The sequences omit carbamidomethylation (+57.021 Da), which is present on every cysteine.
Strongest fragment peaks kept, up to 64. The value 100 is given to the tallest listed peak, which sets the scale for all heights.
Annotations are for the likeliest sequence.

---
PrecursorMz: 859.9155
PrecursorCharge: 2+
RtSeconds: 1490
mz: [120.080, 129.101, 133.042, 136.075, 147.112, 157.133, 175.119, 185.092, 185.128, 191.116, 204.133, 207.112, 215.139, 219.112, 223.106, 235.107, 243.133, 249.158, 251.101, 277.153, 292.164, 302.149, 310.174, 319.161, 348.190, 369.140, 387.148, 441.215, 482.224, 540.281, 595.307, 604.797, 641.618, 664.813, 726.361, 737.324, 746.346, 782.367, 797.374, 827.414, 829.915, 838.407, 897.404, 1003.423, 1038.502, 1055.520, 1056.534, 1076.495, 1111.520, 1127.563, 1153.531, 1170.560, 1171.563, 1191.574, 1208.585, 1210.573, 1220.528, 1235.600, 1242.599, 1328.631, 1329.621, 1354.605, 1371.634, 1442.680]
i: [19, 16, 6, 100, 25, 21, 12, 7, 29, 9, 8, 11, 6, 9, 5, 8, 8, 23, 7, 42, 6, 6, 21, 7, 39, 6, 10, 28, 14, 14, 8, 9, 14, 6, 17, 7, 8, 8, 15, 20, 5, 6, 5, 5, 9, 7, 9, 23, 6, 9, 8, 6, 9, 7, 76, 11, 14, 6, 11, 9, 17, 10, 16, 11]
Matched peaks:
y1 +K: 147.112
y2 +Y: 310.174
y3 +M: 441.215
y4 +V: 540.281
y5 +W: 726.361
y6 +T: 827.414
y8 +GK[+43.0058]: 1055.520
y9 +D: 1170.560
y11 +SN: 1371.634
b2 +IA: 185.128
b3 +Y: 348.190
y1-H2O: 129.101
y2-H2O: 292.164
y8-NH3: 1038.502
y9-NH3: 1153.531
y11-NH3: 1354.605
a2: 157.133
Imm-Y: 136.075
Peptide: IAYSNDGK[+43.0058]TWVMYK (very likely)
Error: +1.8 ppm | Intensity explained: 42% | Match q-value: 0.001 | Order not fixed by the main ion series: I1-A2, S4-N5, G7-K8

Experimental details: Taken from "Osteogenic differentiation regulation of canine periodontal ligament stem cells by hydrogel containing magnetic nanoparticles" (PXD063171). The analysed material came from Canis lupus lupus. Proteins extracted in urea/TEAB with protease inhibitor (EasyPep kit), reduced with TCEP, alkylated with iodoacetamide, digested 3 h, cleaned up, dried and resuspended in 0.1% formic acid; analysed on a Q Exactive. The sample: material: periodontal ligament stem cells. Proteins were subjected to digestion with trypsin. These spectra were measured on Q Exactive.